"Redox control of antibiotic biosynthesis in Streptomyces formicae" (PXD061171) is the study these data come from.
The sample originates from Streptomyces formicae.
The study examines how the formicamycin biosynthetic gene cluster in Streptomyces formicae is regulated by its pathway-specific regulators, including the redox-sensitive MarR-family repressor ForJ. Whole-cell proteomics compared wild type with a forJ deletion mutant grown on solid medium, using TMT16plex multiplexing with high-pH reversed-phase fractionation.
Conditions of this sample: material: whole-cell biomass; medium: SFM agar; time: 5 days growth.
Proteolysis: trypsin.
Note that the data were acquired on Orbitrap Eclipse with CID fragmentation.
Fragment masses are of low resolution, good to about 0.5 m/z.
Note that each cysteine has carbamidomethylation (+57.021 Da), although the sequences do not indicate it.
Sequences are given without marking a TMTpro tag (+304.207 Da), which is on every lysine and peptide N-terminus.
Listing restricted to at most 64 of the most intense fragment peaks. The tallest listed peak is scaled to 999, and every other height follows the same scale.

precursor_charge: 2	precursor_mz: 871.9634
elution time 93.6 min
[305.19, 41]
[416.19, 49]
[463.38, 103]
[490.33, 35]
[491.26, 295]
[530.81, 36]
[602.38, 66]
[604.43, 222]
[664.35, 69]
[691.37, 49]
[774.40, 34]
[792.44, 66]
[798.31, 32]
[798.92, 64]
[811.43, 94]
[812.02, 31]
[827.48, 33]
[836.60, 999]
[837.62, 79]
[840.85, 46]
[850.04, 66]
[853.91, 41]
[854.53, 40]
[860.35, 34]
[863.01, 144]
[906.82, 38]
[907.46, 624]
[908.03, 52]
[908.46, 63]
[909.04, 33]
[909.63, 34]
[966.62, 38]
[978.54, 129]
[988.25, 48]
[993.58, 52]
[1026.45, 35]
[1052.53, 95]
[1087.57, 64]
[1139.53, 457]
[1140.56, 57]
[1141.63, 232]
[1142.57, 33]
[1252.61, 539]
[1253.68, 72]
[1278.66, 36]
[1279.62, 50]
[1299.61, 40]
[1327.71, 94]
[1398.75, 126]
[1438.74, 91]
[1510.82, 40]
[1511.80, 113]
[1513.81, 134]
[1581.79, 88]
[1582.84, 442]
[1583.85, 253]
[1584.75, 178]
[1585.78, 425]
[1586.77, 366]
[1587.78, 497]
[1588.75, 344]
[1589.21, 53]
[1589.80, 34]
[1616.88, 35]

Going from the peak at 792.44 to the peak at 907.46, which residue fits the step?
Taking the difference yields 115.02, in agreement with aspartate (D), residue mass 115.03.

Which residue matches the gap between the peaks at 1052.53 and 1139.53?
A residue mass of 87.03, that of serine (S), matches the observed gap of 87.00.

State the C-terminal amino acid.
Arginine, i.e. R.

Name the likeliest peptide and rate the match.
WLSTDAYWALGR, confident, 99%

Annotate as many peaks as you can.
y4+	416.19
a1+	463.38
b1+	491.26
y5+	602.38
b2+	604.43
b3+	691.37
b4-H2O+	774.40
b4+	792.44
y7+	836.60
y7+ isotope	837.62
parent-H2O++	863.01
b5+	907.46
b6+	978.54
y9+	1052.53
y10+	1139.53
y10+ isotope	1140.56
b7+	1141.63
b7+ isotope	1142.57
y11+	1252.61
y11+ isotope	1253.68
a8+	1299.61
b8+	1327.71
b9+	1398.75
b10+	1511.80

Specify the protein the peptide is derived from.
Histone acetyltransferase HPA2-related acetyltransferase (KY5_1381c, A0A291Q3X0), residues 22 to 33.

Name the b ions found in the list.
b1, b2, b3, b4, b5, b6, b7, b8, b9 and b10.

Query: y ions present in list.
y4, y5, y7, y9, y10 and y11.

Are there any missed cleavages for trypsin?
It has none.